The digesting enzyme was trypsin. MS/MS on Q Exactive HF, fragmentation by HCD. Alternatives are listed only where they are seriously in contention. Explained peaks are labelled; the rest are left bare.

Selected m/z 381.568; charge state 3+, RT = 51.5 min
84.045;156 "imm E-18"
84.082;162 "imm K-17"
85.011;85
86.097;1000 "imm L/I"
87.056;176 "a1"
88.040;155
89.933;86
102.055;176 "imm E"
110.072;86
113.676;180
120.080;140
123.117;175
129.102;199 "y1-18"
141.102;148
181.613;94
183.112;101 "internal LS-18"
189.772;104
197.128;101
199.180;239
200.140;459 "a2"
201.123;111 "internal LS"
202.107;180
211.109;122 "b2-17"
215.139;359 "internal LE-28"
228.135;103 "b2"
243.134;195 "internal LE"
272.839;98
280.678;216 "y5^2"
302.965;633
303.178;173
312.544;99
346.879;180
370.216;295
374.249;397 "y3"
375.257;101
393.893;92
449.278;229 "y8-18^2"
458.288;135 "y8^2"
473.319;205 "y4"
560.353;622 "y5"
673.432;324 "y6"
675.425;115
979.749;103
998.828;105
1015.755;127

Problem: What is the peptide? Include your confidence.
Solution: NLELLSVARK
Posterior probability: 0.99

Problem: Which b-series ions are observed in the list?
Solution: b2.

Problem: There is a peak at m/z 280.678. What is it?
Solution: m/z 280.678, ion y5^2, the last 5 residues (SVARK), charge 2+.

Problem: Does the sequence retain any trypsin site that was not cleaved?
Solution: Yes; the enzyme missed 1, after R9.